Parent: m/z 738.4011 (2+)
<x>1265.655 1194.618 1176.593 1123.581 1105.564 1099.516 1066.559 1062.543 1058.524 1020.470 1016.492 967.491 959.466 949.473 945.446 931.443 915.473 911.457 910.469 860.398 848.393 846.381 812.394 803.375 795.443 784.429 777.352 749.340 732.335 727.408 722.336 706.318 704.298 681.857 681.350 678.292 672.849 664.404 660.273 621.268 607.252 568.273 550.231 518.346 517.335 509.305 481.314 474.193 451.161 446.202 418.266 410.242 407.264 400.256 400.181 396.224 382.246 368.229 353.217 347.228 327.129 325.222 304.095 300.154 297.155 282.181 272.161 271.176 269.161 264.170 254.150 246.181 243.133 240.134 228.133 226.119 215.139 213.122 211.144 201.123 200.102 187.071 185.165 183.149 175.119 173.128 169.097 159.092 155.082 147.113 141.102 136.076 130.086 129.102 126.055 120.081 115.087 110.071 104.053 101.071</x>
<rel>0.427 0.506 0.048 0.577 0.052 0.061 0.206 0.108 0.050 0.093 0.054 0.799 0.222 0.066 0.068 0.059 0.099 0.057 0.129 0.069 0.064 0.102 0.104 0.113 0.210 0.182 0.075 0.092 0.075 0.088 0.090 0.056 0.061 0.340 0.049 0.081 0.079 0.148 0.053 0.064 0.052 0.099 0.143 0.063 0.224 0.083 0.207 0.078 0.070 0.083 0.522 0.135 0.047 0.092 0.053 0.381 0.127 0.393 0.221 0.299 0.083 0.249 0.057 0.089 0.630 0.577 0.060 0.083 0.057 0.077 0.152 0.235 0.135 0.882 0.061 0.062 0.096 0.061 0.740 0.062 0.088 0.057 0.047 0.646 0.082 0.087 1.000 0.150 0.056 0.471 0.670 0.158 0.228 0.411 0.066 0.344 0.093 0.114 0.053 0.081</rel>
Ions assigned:
  104.053 immonium M
  120.081 immonium F
  129.102 y1-H2O
  130.086 y1-NH3
  141.102 int PA-CO
  147.113 y1
  169.097 int PA
  173.128 int TV-CO
  183.149 a2
  200.102 int AAG
  201.123 int TV
  211.144 b2
  228.133 int AGV
  240.134 int PAA
  246.181 y2
  254.150 int VAT-H2O
  264.170 b3-H2O
  272.161 int VAT
  282.181 b3
  297.155 int PAAG
  304.095 int GDM
  325.222 a4
  347.228 y3
  353.217 b4
  382.246 a5
  396.224 int PAAGV
  400.256 y4-H2O
  410.242 b5
  418.266 y4
  451.161 int GDMF
  481.314 a6
  509.305 b6
  517.335 y5
  664.404 y6
  672.849 y14-H2O^2+
  681.350 b8
  681.857 y14^2+
  795.443 y7
  812.394 b9
  910.469 y8
  949.473 y9-H2O
  959.466 b10
  967.491 y9
  1058.524 b11
  1066.559 y10
  1105.564 y11-H2O
  1123.581 y11
  1194.618 y12
  1265.655 y13
Interpretation: LPAAGVGDMFVATVK - 0.99
Chemical formula: C67H110N16O19S; Precursor error: +1.5 ppm; Explained intensity: 76%; Bond coverage: 14 of 14; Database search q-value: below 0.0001; Protein: Large ribosomal subunit protein uL14 (RpL23, P48159); Position in protein: 52-66; Organism: Drosophila melanogaster

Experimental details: The sample was sourced from Drosophila melanogaster. Digestion of the proteins employed trypsin. Instrument and fragmentation method: Q Exactive, HCD.